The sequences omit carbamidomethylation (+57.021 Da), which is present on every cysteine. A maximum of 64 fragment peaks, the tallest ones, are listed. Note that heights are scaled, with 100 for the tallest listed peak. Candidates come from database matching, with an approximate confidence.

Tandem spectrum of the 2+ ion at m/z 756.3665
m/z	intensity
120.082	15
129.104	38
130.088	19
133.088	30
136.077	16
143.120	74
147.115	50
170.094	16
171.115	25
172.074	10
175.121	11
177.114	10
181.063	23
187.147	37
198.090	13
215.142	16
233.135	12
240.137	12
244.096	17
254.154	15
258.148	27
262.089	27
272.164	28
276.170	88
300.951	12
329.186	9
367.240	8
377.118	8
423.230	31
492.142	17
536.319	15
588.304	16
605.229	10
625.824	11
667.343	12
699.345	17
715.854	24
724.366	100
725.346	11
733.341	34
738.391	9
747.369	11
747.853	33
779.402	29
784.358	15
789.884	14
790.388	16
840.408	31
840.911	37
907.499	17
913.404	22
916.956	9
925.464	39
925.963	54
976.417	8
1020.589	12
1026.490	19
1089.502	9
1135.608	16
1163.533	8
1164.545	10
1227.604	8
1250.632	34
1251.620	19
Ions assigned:
  120.082 imm. F
  129.104 y1-H2O
  130.088 y1-NH3
  147.115 y1
  198.090 b2-CH4SO
  258.148 y2-H2O
  262.089 b2
  377.118 b3
  423.230 y3
  492.142 b4
  536.319 y4
  605.229 b5
  625.824 y10++
  667.343 y11-CH4SO++
  699.345 y11++
  724.366 prec-CH4SO++
  747.369 prec-H2O++
  747.853 prec-NH3++
  779.402 y6
  907.499 y7
  976.417 b8
  1020.589 y8
  1089.502 b9
  1135.608 y9
  1250.632 y10
ID: NM[Oxidation]DDLKNELFEK
Match probability: 99%
Modifications: oxidation on M2; Calculated monoisotopic mass: 1510.6974 Da; Mass error: +13.9 ppm; Matched intensity: 40%; Bond coverage: 9 of 11; Observed mass: 1510.718 Da

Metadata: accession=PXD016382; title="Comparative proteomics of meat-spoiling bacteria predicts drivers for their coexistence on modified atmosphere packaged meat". The sample: material: bacterial cells; medium: meat simulation medium; time: exponential growth phase. The digest was prepared with trypsin. MS2 spectra: HCD, acquired on Q Exactive HF-X.